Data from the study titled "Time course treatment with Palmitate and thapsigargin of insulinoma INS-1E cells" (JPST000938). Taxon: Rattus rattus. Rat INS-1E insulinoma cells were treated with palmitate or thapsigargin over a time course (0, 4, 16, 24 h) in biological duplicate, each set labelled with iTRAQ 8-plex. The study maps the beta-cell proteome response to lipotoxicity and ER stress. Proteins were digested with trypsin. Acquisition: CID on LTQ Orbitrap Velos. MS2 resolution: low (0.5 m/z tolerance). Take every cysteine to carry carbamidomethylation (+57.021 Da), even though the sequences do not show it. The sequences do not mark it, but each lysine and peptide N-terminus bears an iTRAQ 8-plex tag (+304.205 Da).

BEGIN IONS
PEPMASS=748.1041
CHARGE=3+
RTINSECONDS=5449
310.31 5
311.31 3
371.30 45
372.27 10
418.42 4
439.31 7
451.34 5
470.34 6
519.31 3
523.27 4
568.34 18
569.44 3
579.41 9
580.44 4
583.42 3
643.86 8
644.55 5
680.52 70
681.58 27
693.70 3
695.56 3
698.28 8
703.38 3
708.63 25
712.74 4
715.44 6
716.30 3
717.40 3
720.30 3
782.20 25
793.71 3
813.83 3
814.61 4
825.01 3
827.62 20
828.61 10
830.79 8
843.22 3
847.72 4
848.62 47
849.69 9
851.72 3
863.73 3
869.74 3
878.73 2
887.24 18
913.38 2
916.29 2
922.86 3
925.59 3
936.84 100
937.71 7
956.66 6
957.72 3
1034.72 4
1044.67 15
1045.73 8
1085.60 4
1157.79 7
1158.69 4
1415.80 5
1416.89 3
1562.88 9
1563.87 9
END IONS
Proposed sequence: LTSEIPVLEEFPLVPVR
Probability: 0.99
Close rivals: n/a
Calculated mass: 2241.2927 Da | Error: -1.0 ppm | Intensity explained: 78% | Bond coverage: 12 of 16 | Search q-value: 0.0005 | Protein match: DNA polymerase epsilon catalytic subunit (Pole, D3Z8X4) | Precursor neutral mass: 2241.290 Da
Identified fragments:
m/z 371.30: y3
m/z 372.27: y3 isotope
m/z 418.42: b1
m/z 470.34: y4
m/z 519.31: b2
m/z 579.41: b8++
m/z 583.42: y5
m/z 643.86: b9++
m/z 680.52: y6
m/z 681.58: y6 isotope
m/z 708.63: b10++
m/z 782.20: b11++
m/z 827.62: y7
m/z 828.61: y7 isotope
m/z 848.62: b5
m/z 849.69: b5 isotope
m/z 887.24: b13++
m/z 936.84: b14++
m/z 956.66: y8
m/z 957.72: y8 isotope
m/z 1034.72: b16++
m/z 1044.67: b7
m/z 1045.73: b7 isotope
m/z 1085.60: y9
m/z 1157.79: b8
m/z 1158.69: b8 isotope
m/z 1415.80: b10
m/z 1416.89: b10 isotope
m/z 1562.88: b11
m/z 1563.87: b11 isotope